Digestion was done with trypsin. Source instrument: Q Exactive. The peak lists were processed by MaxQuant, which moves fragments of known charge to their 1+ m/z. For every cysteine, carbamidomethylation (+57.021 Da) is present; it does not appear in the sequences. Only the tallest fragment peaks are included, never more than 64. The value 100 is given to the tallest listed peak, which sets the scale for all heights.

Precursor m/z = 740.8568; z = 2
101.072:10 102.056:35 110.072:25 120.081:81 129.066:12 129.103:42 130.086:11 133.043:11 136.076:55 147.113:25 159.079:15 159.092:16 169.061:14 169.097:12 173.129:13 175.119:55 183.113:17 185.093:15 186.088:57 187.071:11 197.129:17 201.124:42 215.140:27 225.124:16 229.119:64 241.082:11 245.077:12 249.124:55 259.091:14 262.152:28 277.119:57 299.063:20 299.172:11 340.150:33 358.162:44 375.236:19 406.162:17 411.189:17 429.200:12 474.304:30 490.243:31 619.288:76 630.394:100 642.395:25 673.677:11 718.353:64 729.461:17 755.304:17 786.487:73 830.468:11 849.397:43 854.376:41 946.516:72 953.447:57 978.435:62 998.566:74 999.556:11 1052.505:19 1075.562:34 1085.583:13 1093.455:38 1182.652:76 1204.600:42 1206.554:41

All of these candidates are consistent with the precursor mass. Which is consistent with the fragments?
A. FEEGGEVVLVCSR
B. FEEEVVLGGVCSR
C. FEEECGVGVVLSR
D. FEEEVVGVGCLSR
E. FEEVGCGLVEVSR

Result: C, FEEECGVGVVLSR.

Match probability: 99%
Fragment matches:
immonium E 102.056
immonium F 120.081
immonium C(cam) 133.043
y1 175.119
a2 249.124
y2 262.152
b2 277.119
y3 375.236
b3 406.162
y4 474.304
y6 630.394
y7 729.461
y8 786.487
y9 946.516
y10 1075.562
y11 1204.600